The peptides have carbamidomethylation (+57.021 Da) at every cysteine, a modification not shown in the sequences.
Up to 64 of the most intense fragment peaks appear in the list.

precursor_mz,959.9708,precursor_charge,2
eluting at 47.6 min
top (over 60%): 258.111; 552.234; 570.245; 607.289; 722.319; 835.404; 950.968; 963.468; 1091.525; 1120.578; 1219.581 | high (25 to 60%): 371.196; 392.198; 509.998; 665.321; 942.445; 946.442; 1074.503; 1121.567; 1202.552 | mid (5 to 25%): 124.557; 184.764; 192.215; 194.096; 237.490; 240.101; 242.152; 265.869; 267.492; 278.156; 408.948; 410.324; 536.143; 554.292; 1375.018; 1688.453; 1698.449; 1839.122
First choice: QELDTLQQQLDSQNMK [0.99]
Modifications: none
Monoisotopic mass: 1917.9102 Da
Error: +8.8 ppm
Explained intensity: 62%
Cleavages seen: 10 of 15
Protein's organism: Homo sapiens
Residues the ladder does not order: Q1-E2, D4-L6, S12-Q13, M15-K16
Ions assigned:
278.156: y2
392.198: y3
607.289: y5
722.319: y6
835.404: y7
963.468: y8
1091.525: y9
1219.581: y10
258.111: b2
371.196: b3
946.442: y8-NH3
1074.503: y9-NH3
1202.552: y10-NH3
240.101: b2-H2O
570.245: b5-NH3
950.968: precursor-H2O++
242.152: internal LQ

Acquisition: The origin of the sample is Homo sapiens. Fragment ions were generated by HCD.